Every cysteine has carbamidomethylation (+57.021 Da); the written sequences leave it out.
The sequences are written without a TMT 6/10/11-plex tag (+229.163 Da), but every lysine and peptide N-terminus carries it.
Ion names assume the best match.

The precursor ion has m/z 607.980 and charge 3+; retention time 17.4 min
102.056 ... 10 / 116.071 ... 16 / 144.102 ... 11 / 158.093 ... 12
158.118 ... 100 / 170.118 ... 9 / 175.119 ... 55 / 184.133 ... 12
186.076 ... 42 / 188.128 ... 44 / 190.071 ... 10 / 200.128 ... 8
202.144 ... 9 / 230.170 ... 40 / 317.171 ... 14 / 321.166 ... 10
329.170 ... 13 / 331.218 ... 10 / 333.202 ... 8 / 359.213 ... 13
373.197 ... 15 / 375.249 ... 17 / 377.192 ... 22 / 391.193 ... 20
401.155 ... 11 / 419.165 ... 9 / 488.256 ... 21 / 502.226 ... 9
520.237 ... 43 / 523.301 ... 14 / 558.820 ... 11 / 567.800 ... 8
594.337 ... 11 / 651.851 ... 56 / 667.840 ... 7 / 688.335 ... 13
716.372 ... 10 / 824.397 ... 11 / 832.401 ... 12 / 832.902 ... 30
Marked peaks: 175.119 y1; 391.193 y3; 520.237 y4; 567.800 y8²⁺; 667.840 y10²⁺; 359.213 b1; 488.256 b2; 688.335 b4; 523.301 b5²⁺; 558.820 b6²⁺; 594.337 b7²⁺; 651.851 b8²⁺; 716.372 b9²⁺; 158.093 y1-NH3; 502.226 y4-H2O; 331.218 a1; 102.056 imm E; 230.170 intact tag
Candidate: EEAEKAADESER
Estimated confidence: secure, 99%
Modified residues: only the fixed ones | Chemical formula: C69[13C]8H126N18[15N]2O30 | Calculated monoisotopic mass: 1820.9158 Da | Explained intensity: 46% | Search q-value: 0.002 | Neutral mass: 1820.918 Da | Termini: one end was not made by the enzyme | Residues the ladder does not order: A3-E4, S10-E11

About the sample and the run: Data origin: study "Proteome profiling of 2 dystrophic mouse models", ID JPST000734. Taxonomy: Mus musculus. Sample conditions: strain: C57BL/6 background; material: tibialis anterior muscle; health: mixed: healthy and Duchenne muscular dystrophy models; time: 80 weeks of age; multiplexed genotypes: wild type, mdx, mdx52 (3 mice each); fraction: IEF fraction 24. The proteins were cleaved with trypsin. Instrument: Q Exactive; fragmentation: HCD.